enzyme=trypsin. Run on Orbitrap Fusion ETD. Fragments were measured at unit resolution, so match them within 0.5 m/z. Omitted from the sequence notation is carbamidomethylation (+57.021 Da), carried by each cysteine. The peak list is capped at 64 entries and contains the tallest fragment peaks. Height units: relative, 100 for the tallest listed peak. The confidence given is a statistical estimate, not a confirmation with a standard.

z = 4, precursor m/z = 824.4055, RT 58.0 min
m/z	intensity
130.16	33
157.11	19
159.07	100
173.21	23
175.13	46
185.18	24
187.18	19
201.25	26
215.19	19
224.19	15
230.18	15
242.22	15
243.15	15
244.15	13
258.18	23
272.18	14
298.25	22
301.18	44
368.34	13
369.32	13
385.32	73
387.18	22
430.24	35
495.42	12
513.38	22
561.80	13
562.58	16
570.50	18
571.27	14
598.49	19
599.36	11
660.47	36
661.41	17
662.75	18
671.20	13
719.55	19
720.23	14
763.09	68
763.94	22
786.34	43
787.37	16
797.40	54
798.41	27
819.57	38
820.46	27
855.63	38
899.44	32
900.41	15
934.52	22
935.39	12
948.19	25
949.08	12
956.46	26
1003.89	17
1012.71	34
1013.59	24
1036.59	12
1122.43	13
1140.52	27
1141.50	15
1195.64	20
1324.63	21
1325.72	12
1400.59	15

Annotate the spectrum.
* 157.11 = y1-H2O
* 159.07 = imm W
* 175.13 = y1
* 272.18 = b4++
* 301.18 = b2
* 385.32 = y3
* 430.24 = b3
* 495.42 = y4-H2O
* 513.38 = y4
* 570.50 = y14+++
* 598.49 = y9++
* 660.47 = y5
* 661.41 = y5 M+1
* 671.20 = b5
* 719.55 = y11++
* 763.09 = y12++
* 786.34 = b6
* 787.37 = b6 M+1
* 797.40 = y6
* 798.41 = y6 M+1
* 819.57 = y13++
* 899.44 = b7
* 900.41 = b7 M+1
* 934.52 = y7
* 935.39 = y7 M+1
* 948.19 = y15++
* 956.46 = b8
* 1012.71 = y16++
* 1140.52 = b10-H2O
* 1195.64 = y9
* 1324.63 = y10
* 1325.72 = y10 M+1
* 1400.59 = b12

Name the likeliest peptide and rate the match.
1. YHELQDLGTTIEWAISIECTHHFQPLR (confidence 99%)

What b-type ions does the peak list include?
b2, b3, b4, b5, b6, b7, b8 and b12.

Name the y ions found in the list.
y1, y3, y4, y5, y6, y7, y9, y10, y11, y12, y13, y14, y15 and y16.